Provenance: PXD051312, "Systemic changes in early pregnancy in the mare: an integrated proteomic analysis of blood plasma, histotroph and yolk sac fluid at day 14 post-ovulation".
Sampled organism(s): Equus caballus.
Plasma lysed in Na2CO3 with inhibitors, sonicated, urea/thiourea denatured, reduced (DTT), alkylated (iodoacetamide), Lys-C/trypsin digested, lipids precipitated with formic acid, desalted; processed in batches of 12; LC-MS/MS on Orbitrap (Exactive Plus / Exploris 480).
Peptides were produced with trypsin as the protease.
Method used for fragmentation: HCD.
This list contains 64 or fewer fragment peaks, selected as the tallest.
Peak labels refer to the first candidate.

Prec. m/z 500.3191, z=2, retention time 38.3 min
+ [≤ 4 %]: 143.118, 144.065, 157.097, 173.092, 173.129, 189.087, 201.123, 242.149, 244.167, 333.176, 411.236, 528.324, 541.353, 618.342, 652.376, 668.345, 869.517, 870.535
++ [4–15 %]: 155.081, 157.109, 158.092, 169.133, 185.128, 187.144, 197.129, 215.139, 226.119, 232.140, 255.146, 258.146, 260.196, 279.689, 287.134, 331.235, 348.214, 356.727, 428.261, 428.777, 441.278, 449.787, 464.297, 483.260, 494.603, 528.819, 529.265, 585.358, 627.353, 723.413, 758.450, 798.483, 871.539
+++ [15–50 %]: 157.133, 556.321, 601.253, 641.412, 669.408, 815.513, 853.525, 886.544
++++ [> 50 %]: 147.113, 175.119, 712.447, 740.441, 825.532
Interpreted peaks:
740.44 b7
712.45 a7
147.11 y1
825.53 a8
669.41 b6
853.53 b8
157.13 a2
815.51 y7
886.54 y8
641.41 a6
428.26 b4
260.20 y2
185.13 b2
798.48 y7-NH3
723.41 b7-NH3
331.24 y3
869.52 y8-NH3
541.35 b5
244.17 a3
652.38 b6-NH3
242.15 internal-LQ
411.24 b4-NH3
Proposed peptide: LASRLQALK
Confidence: 99%
Other contenders: none close
PTMs: none
Molecular formula: C44H82N14O12
Explained intensity: 63%
Backbone bonds with an ion: 7 of 8
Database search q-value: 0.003
Protein's organism: Equus caballus